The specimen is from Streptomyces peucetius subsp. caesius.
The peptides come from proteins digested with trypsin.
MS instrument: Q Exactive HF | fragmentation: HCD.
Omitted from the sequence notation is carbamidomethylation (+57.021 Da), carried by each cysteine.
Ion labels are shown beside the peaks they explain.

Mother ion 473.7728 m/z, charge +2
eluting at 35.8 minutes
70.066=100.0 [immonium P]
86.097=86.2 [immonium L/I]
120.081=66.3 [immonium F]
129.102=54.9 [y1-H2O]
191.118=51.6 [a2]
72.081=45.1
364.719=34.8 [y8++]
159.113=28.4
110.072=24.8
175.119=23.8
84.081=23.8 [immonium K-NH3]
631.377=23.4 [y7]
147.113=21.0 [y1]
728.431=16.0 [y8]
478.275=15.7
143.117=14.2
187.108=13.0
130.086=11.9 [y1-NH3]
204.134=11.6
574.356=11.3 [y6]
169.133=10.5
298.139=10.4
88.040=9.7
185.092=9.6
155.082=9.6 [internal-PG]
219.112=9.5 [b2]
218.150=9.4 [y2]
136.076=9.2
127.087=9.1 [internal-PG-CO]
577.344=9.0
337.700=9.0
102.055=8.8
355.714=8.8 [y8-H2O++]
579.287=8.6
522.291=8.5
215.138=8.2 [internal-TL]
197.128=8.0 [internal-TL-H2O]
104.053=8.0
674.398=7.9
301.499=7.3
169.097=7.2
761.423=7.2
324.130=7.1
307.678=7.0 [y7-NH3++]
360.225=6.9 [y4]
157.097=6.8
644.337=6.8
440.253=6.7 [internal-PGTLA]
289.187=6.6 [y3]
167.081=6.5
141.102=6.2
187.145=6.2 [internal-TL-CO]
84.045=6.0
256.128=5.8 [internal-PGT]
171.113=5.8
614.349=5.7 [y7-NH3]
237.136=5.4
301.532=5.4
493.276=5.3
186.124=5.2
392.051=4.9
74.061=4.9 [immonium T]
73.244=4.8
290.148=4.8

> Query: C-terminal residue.
Lysine (K).

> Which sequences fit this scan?
* AFPGTLAAAK (99%)

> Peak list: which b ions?
b2.

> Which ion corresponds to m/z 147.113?
The ion observed at m/z 147.113 is y1. It represents the last residue (K), charge 1+.

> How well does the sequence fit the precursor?
Compared with the calculated m/z (473.7715), the error amounts to +2.8 ppm.